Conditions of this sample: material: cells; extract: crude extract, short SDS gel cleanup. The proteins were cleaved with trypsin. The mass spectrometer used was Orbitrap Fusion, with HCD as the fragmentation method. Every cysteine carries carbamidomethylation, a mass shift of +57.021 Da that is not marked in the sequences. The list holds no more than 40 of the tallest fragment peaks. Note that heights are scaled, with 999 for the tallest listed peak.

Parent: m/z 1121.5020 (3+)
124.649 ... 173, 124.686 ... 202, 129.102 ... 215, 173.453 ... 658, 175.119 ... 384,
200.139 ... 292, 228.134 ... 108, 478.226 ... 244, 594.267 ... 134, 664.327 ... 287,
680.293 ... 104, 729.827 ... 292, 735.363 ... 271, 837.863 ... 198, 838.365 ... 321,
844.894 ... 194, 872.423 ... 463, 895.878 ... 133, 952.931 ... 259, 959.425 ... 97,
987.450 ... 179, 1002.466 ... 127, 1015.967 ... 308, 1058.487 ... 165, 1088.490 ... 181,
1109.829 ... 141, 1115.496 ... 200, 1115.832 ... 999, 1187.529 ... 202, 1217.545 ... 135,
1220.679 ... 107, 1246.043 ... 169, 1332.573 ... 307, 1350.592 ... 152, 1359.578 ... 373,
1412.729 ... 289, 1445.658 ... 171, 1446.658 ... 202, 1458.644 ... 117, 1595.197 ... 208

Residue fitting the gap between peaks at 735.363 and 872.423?
The gap is 137.060, which matches histidine (H), residue mass 137.059.

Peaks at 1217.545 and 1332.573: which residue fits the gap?
That is a gap of 115.028, so it matches aspartate (D) (residue mass 115.027).

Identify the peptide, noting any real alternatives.
* NIEDSMREIEDLKDTDVGDEADHASVSTDR 0.99

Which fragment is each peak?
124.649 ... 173 none, 124.686 ... 202 none, 129.102 ... 215 none, 173.453 ... 658 none, 175.119 ... 384 y1,
200.139 ... 292 a2, 228.134 ... 108 b2, 478.226 ... 244 y4, 594.267 ... 134 y11++, 664.327 ... 287 y6,
680.293 ... 104 y13++, 729.827 ... 292 y14++, 735.363 ... 271 y7, 837.863 ... 198 y16++, 838.365 ... 321 y16++ isotope,
844.894 ... 194 b14++, 872.423 ... 463 y8, 895.878 ... 133 none, 952.931 ... 259 b16++, 959.425 ... 97 y18++,
987.450 ... 179 y9, 1002.466 ... 127 b17++, 1015.967 ... 308 y19++, 1058.487 ... 165 y10, 1088.490 ... 181 none,
1109.829 ... 141 none, 1115.496 ... 200 prec-H2O+++, 1115.832 ... 999 prec-NH3+++, 1187.529 ... 202 y11, 1217.545 ... 135 b10,
1220.679 ... 107 none, 1246.043 ... 169 b22++, 1332.573 ... 307 b11, 1350.592 ... 152 none, 1359.578 ... 373 y13,
1412.729 ... 289 none, 1445.658 ... 171 b12, 1446.658 ... 202 b12 isotope, 1458.644 ... 117 y14, 1595.197 ... 208 none